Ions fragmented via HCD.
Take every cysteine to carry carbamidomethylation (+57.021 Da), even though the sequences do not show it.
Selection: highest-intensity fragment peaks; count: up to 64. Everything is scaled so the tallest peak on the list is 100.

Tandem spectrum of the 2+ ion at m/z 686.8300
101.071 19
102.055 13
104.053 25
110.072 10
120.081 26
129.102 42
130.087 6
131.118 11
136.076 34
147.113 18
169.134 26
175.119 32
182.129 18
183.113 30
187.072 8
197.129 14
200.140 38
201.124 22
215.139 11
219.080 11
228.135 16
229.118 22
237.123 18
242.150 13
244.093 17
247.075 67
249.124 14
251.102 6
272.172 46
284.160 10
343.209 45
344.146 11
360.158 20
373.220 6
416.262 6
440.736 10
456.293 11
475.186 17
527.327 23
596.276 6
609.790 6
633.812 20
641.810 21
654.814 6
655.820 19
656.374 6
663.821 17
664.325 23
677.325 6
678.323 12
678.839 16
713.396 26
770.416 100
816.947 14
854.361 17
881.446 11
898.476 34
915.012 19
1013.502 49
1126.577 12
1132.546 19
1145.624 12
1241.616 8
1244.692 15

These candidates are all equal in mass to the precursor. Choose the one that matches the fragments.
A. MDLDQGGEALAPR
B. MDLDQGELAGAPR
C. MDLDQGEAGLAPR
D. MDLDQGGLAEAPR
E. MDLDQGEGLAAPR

MDLDQGGEALAPR, candidate A. Per candidate, the matched b and y ions number 15 for A, 12 for B, 13 for C, 13 for D and 13 for E.

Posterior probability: 99%
Matched peaks:
101.071,immonium Q
102.055,immonium E
104.053,immonium M
175.119,y1
187.072,internal GE
201.124,internal DL-CO
219.080,a2
229.118,internal DL
244.093,internal DQ
247.075,b2
272.172,y2
343.209,y3
344.146,internal DLD
360.158,b3
440.736,y9-H2O++
456.293,y4
475.186,b4
527.327,y5
656.374,y6
678.323,p-NH3++
713.396,y7
770.416,y8
881.446,y9-NH3
898.476,y9
1013.502,y10
1126.577,y11
1241.616,y12